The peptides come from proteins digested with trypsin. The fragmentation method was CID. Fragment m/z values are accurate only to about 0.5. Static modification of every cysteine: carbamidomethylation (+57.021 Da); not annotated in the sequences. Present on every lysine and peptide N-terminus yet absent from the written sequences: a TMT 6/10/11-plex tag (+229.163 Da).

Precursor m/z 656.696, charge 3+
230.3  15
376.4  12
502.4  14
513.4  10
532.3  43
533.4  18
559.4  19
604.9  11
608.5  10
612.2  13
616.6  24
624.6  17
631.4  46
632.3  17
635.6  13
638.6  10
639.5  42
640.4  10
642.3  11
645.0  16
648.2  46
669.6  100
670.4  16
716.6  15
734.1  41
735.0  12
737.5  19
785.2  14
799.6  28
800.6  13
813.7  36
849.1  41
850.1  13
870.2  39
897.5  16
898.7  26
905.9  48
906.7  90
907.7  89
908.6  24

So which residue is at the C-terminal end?
That is arginine (R).

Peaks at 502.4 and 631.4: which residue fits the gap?
The match is glutamate (E): gap 129.0, residue mass 129.0.

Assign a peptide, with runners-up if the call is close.
  LGHAEQKDEMVPR (prob. 0.99)

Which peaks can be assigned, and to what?
y4	502.4
y5 +E	631.4
y8++ +QKD	616.6
y10++ +AE	716.6
y11++ +H	785.2
y12++ +G	813.7
b4	608.5
b5 +E	737.5
b7++ +QK	612.2
b8++ +D	669.6
b9++ +E	734.1
b10++ +M	799.6
b11++ +V	849.1
b12++ +P	897.5
y5 iso1	632.3

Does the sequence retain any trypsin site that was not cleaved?
1; cleavage was missed after K7.

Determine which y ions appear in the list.
y4, y5, y8, y10, y11 and y12.